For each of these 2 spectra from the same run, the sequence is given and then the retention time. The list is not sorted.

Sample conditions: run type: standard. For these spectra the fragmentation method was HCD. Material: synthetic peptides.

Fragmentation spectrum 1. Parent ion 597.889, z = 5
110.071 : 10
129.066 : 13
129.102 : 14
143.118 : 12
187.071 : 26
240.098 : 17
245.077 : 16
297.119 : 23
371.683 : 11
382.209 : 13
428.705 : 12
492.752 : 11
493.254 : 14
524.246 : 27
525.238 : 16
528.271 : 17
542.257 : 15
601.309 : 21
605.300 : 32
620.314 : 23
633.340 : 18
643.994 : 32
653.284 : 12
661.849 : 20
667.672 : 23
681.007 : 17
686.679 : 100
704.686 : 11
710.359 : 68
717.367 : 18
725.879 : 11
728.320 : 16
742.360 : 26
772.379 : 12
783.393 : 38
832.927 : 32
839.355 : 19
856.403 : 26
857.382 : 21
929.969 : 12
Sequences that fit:
  QQGLDEGEAGAAGHVDQGPLAKNHGSQGTR, probability 99%
Labelled peaks:
- 605.300: y6
- 742.360: y7
- 371.683: y7^2
- 856.403: y8
- 428.705: y8^2
- 492.752: y9^2
- 528.271: y10^2
- 633.340: y12^2
- 661.849: y13^2
- 725.879: y14^2
- 783.393: y15^2
- 832.927: y16^2
- 601.309: y17^3
- 929.969: y18^2
- 620.314: y18^3
- 643.994: y19^3
- 667.672: y20^3
- 686.679: y21^3
- 710.359: y22^3
- 772.379: y24^3
- 542.257: b5
- 728.320: b7
- 717.367: y14-17^2
- 240.098: b2-17
- 297.119: b3-17
- 524.246: b5-18
- 653.284: b6-18
- 839.355: b8-18
- 129.066: AG internal
- 187.071: EG internal
- 245.077: DE internal
- 110.071: immonium H
tR = 23.0 min

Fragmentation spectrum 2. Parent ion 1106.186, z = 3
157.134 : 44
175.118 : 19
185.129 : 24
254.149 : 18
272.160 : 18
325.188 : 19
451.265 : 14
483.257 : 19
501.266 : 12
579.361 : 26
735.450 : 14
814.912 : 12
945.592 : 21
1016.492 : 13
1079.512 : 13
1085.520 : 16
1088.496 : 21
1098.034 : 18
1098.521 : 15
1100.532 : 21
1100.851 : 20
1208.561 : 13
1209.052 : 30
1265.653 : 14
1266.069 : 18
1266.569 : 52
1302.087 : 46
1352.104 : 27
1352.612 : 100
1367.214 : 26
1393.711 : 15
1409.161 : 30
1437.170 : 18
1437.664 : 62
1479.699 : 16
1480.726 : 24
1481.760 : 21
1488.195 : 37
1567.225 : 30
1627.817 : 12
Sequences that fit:
  AISATGLTADC(cam)SYQSYFSGAC(cam)C(cam)PLGVKLYR, probability 99%
Labelled peaks:
- 175.118: y1
- 451.265: y3
- 579.361: y4
- 735.450: y6
- 945.592: y8
- 1265.653: y10
- 1393.711: y12
- 1480.726: y13
- 1627.817: y14
- 1208.561: y20^2
- 1266.069: y21^2
- 1352.104: y23^2
- 1437.170: y25^2
- 185.129: b2
- 272.160: b3
- 501.266: b6
- 254.149: b3-18
- 325.188: b4-18
- 483.257: b6-18
- 157.134: a2
- 1266.569: y21^2 M+1
tR = 46.4 min